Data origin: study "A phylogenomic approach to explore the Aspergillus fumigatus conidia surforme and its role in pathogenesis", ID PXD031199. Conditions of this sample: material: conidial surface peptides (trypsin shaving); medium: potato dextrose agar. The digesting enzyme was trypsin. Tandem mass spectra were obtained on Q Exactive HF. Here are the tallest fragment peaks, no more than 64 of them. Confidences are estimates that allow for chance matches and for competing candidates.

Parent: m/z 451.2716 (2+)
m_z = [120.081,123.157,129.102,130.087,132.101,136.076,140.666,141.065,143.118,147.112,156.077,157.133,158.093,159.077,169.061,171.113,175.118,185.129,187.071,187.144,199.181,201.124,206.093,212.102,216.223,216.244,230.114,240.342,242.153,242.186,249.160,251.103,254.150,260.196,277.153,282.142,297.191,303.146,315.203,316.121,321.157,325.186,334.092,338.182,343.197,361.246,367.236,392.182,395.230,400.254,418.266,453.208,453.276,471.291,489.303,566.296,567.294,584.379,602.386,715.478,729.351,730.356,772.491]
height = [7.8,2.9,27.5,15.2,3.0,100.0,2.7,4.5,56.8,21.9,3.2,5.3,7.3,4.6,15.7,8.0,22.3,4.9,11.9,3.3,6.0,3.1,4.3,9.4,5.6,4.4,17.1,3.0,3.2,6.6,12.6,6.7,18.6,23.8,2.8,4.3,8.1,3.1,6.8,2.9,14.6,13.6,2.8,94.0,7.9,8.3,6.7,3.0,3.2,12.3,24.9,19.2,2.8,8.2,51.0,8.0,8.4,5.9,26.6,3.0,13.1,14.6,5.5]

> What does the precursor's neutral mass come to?
The m/z less the proton mass (1.00728), all multiplied by 2, is 900.529 Da.

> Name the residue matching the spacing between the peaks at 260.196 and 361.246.
Gap 101.050: threonine (T), residue mass 101.048.

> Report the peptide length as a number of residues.
Peptide length = 9 residues.

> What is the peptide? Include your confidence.
EGILAGTLK (almost certain)

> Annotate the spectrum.
489.303 is y5, 129.102 is y1-H2O, 602.386 is y6, 418.266 is y4, 260.196 is y2, 147.112 is y1, 230.114 is internal AGT, 169.061 is b2-H2O, 130.087 is y1-NH3, 400.254 is y4-H2O, 187.071 is b2, 212.102 is internal AGT-H2O, 361.246 is y3, 471.291 is y5-H2O, 343.197 is internal LAGT, 242.186 is y2-H2O, 584.379 is y6-H2O, 772.491 is y8, 159.077 is a2, 282.142 is b3-H2O, 395.230 is b4-H2O, 201.124 is y4-NH3++, 715.478 is y7

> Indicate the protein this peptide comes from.
Class I hydrophobin 1 (rodA, P41746, Aspergillus fumigatus), residues 79 to 87; number of other genes with the same peptide: 8.

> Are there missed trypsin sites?
Zero.

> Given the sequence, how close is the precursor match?
The mass error is +0.7 ppm, as the calculated m/z is 451.2713.